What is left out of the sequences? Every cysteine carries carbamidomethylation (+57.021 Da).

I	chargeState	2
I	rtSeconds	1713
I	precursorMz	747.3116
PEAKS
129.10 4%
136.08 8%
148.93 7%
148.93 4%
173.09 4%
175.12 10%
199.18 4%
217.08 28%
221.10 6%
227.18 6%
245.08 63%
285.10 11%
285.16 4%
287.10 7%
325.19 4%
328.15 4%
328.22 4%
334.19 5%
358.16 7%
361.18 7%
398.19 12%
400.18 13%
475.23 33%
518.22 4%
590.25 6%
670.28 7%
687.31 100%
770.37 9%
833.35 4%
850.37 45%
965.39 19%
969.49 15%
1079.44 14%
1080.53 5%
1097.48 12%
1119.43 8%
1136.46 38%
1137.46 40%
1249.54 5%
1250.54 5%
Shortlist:
  DELGNDYPDNGER (high, 99%)
Formula: C60H88N18O27
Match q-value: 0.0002
Observed mass: 1492.609 Da
Peaks accounted for: 136.08 = imm Y; 175.12 = y1; 217.08 = a2; 245.08 = b2; 285.16 = LGN internal; 287.10 = GND internal; 358.16 = b3; 361.18 = y3; 400.18 = LGND internal; 475.23 = y4; 590.25 = y5; 670.28 = y6-NH3; 687.31 = y6; 833.35 = y7-NH3; 850.37 = y7; 965.39 = y8; 1079.44 = y9; 1119.43 = y10-NH3; 1136.46 = y10; 1137.46 = y10 13C; 1249.54 = y11; 1250.54 = y11 13C

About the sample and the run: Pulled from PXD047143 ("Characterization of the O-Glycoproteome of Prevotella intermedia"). Species sampled: Prevotella intermedia ATCC 25611 = DSM 20706. Conditions of this sample: strain: ATCC 25611. Digest: trypsin. Source instrument: Orbitrap Fusion Lumos.